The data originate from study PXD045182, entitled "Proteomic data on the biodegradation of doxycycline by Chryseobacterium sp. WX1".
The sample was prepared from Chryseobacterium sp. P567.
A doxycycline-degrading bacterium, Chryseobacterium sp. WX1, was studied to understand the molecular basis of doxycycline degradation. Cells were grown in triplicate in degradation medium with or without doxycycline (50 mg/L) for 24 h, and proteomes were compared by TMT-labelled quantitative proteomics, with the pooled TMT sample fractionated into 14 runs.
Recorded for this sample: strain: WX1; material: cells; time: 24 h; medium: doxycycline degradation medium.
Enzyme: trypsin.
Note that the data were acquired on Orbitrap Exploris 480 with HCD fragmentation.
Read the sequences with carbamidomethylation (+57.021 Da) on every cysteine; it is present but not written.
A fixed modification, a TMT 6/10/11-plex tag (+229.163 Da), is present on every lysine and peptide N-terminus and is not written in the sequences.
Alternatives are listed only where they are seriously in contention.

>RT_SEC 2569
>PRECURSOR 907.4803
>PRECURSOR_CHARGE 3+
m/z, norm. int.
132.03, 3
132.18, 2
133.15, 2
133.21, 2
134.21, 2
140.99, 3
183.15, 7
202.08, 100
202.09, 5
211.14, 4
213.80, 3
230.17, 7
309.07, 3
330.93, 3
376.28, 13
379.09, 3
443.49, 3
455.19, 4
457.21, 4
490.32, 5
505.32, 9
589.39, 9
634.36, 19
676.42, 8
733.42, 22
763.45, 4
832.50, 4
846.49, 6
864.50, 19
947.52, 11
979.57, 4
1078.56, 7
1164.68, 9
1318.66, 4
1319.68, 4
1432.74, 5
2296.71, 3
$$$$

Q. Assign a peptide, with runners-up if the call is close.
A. LFVSSTPNQDNPLMDVVEEK
How sure: 99%

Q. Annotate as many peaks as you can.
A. internal PL-28 183.15, internal PL 211.14, tag ion 230.17, y(1) 376.28, internal PNQD 455.19, internal PLMD 457.21, b(2) 490.32, y(2) 505.32, b(3) 589.39, y(3) 634.36, b(4) 676.42, y(4) 733.42, b(5) 763.45, y(5) 832.50, b(6)-18 846.49, b(6) 864.50, y(6) 947.52, y(7) 1078.56, b(10) 1318.66, b(10) iso1 1319.68, b(11) 1432.74